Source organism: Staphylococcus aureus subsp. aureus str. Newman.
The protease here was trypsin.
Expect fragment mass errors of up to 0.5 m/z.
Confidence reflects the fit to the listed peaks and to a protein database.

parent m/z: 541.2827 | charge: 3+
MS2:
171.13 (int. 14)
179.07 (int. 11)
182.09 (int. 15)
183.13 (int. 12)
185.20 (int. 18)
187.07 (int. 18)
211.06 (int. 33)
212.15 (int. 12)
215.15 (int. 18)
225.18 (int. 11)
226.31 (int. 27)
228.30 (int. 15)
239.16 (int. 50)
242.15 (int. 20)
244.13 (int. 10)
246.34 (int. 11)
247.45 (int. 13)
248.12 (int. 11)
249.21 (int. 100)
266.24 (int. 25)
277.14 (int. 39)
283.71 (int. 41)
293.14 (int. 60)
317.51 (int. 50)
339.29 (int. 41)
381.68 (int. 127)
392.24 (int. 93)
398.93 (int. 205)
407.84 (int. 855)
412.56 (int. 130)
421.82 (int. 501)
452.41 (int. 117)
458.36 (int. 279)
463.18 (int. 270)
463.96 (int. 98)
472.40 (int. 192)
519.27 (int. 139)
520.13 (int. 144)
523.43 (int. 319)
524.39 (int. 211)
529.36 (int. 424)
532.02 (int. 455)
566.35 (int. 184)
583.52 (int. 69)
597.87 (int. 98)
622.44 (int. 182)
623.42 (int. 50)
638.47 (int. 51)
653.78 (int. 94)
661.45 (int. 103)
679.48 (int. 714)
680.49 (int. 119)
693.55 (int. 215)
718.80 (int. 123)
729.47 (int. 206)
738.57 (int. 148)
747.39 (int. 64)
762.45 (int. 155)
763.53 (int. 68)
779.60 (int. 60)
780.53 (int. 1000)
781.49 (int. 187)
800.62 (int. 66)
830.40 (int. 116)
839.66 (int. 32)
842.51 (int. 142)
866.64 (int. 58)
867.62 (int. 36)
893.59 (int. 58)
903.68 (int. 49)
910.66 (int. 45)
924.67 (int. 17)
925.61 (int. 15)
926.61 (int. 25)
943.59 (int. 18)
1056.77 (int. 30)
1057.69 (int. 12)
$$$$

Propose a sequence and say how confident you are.
HKQGDYITGTFQVK (secure)

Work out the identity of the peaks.
  780.53 y7
  679.48 y6
  421.82 b7^2+
  729.47 b6 or b13-H2O^2+
  472.40 b8^2+
  781.49 y7 iso1
  566.35 b5
  622.44 y5
  738.57 b13^2+
  842.51 b7
  680.49 y6 iso1
  661.45 y6-H2O
  249.21 b2-NH3
  893.59 y8
  623.42 y5 iso1
  283.71 b5^2+
  1056.77 y9
  226.31 b4^2+
  266.24 b2
  926.61 b8-NH3
  943.59 b8
  1057.69 y9 iso1